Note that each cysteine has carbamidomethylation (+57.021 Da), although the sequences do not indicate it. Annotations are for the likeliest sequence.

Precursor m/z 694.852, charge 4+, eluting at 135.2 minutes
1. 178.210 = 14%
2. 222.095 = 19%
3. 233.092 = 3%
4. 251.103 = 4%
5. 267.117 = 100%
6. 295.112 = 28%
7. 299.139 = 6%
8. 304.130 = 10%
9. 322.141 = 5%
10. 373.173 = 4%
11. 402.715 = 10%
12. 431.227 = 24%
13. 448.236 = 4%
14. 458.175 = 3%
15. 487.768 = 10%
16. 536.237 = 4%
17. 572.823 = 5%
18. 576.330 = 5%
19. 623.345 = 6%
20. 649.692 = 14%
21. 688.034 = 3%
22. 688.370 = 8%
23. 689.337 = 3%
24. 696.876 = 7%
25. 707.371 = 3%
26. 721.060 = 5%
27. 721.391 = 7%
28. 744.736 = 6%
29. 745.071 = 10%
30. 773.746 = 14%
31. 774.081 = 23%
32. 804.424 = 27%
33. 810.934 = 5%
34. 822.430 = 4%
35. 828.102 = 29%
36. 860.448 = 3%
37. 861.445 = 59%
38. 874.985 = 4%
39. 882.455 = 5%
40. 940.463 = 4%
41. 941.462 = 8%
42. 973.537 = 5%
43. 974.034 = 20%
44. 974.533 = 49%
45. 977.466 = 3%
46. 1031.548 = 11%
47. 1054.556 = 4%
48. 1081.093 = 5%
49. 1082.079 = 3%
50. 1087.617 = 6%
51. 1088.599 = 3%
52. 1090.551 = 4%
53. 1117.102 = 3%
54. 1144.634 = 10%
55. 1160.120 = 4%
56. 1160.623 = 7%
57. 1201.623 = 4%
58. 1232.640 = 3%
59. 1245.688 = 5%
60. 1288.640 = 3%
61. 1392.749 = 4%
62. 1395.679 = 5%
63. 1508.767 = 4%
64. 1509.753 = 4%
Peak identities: y(3) +ICR = 448.236; y(4) +K = 576.330; y(5) +M = 707.371; y(6) +P = 804.424; y(6)++ = 402.715; y(7) +G = 861.445; y(7)++ = 431.227; y(8) +I = 974.533; y(8)++ = 487.768; y(9) +L = 1087.617; y(10) +G = 1144.634; y(10)++ = 572.823; y(11) +T = 1245.688; y(11)++ = 623.345; y(12) +F = 1392.749; y(12)++ = 696.876; y(14)++ +DI = 810.934; y(15)++ +K = 874.985; y(17)++ +PT = 974.034; y(17)+++ = 649.692; y(18)++ +D = 1031.548; y(18)+++ = 688.034; y(19)+++ +V = 721.060; y(20)+++ +A = 744.736; y(21)++ +S = 1160.120; y(21)+++ = 773.746; y(22)+++ +Y = 828.102; y(23)+++ +Y = 882.455; b(2) +MY = 295.112; b(3) +Y = 458.175; y(12)-NH3++ = 688.370; y(22)-H2O++ = 1232.640; a(2) = 267.117; int YS-H2O = 233.092; int YS = 251.103; int YSA-H2O = 304.130; int YSA = 322.141; int SAVD = 373.173; y(19)+++ M+1 = 721.391; y(20)+++ M+1 = 745.071; y(21)+++ M+1 = 774.081; y(21)++ M+1 = 1160.623
Peptide: MYYSAVDPTKDIFTGLIGPMKICR
Probability correct: 99%
Modified residues: only the fixed ones; Formula: C125H198N30O35S3; Matched intensity: 83%; Backbone bonds with an ion: 19 of 23; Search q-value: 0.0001

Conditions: The sample was sourced from Macaca mulatta. Conditions of this sample: material: depleted plasma; health: cortical injury of primary motor cortex; time: 14 days after injury (before second infusion). The peptides result from digestion with trypsin. Instrument = Orbitrap Fusion Lumos; fragmentation = HCD.